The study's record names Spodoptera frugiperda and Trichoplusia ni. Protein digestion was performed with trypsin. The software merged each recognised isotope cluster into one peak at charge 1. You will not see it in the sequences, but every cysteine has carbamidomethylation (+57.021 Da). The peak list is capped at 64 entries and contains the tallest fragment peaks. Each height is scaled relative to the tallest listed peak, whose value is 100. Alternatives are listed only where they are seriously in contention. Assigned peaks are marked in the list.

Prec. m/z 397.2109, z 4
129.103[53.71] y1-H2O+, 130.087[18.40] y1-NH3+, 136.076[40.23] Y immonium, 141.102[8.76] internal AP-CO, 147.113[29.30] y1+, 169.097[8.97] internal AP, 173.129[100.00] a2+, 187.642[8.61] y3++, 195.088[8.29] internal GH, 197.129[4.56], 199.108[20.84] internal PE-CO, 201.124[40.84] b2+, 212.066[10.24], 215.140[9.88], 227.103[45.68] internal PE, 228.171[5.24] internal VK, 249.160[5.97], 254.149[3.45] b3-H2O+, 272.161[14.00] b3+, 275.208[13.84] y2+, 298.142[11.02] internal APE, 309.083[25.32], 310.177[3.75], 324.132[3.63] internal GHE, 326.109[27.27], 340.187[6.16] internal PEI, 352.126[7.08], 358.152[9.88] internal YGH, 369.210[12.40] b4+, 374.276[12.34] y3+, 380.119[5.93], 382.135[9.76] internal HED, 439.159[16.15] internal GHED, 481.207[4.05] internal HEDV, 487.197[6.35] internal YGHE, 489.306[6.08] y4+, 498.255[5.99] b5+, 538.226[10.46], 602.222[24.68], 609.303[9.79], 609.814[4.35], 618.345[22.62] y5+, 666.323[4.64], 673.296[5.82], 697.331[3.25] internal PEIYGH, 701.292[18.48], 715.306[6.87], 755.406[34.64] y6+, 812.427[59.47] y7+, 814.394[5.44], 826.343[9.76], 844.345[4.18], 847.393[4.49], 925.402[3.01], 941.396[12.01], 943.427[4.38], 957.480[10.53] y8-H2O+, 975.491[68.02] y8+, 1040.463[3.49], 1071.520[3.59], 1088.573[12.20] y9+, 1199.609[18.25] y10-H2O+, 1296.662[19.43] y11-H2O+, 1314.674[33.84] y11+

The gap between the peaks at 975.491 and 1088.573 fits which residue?
Spacing 113.082 -> leucine or isoleucine (L/I), residue mass 113.084.

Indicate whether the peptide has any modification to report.
None to report.

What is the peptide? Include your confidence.
SLAPEIYGHEDVKK
Chance of being right: 99%

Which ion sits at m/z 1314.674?
Ion y11+ is the peak at m/z 1314.674: the last 11 residues (PEIYGHEDVKK), charge 1+.

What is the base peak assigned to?
The peak at m/z 173.129 comes from a2+, that is, the first 2 residues (SL), charge 1+, minus CO.

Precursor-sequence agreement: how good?
theoretical_mz=397.2110; error=-0.2 ppm.

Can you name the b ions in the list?
b2, b3, b4 and b5.